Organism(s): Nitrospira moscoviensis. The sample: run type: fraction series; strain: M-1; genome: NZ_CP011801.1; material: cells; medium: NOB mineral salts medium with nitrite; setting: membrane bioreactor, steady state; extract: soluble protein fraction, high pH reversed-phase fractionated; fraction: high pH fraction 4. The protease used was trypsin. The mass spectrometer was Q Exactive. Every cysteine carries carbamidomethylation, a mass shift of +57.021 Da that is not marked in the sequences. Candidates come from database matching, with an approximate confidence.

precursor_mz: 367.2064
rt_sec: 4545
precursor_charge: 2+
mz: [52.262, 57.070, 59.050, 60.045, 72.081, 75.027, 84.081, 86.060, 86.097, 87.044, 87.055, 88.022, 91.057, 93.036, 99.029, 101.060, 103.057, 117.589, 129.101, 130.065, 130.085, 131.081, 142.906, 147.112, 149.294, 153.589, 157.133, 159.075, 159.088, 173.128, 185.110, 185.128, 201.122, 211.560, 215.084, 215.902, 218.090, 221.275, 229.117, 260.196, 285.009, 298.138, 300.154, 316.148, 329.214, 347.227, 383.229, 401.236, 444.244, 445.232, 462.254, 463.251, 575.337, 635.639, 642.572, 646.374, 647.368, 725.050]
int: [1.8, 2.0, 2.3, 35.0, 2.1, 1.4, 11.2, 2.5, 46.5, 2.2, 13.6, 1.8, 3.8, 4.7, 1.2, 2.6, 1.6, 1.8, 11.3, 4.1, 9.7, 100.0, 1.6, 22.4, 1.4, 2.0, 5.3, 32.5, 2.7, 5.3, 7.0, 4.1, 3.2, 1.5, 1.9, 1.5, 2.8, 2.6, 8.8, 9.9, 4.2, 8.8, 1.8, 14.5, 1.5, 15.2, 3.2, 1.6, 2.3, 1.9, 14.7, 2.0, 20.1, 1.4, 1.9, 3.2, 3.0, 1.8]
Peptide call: TVGESIK
Confidence: 80%
Next best: none found
Neutral mass: 732.398 Da
Explained peaks: 60.045 is S immonium; 72.081 is V immonium; 84.081 is K-17 immonium; 86.097 is L/I immonium; 129.101 is y1-18; 130.085 is y1-17; 147.112 is y1; 173.128 is a2; 201.122 is b2; 260.196 is y2; 329.214 is y3-18; 347.227 is y3